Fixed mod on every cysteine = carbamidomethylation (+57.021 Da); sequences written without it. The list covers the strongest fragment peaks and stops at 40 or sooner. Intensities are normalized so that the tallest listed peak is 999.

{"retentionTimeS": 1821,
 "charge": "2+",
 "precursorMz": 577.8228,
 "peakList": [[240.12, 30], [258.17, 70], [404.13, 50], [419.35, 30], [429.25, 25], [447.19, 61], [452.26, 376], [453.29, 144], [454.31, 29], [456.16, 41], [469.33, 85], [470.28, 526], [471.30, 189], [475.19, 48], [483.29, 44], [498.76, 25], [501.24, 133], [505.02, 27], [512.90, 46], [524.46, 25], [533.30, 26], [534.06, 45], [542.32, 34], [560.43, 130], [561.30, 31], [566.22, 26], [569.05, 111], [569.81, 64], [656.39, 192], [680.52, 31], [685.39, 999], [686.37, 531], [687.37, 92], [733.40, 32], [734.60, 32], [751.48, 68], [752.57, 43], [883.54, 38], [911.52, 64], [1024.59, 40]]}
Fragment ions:
- 685.39: y7+
- 686.37: y7+ isotope
- 470.28: b4+
- 452.26: b4-H2O+
- 471.30: b4+ isotope
- 569.05: precursor-H2O++
- 258.17: b2+
- 751.48: b7+
- 404.13: y4+
- 475.19: y5+
- 752.57: b7+ isotope
- 733.40: b7-H2O+
- 680.52: b6+
- 240.12: b2-H2O+
Candidates:
  EKLVPLAEQGA [0.99]
Formula: C51H87N13O17; Calculated monoisotopic mass: 1153.6343 Da; Error: -2.8 ppm; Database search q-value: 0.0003; Specificity: one end was not made by the enzyme

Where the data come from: Biological source: Bacillus subtilis subsp. subtilis str. 168. Protease: trypsin. For these spectra the fragmentation method was CID. Fragments were measured at unit resolution, so match them within 0.5 m/z.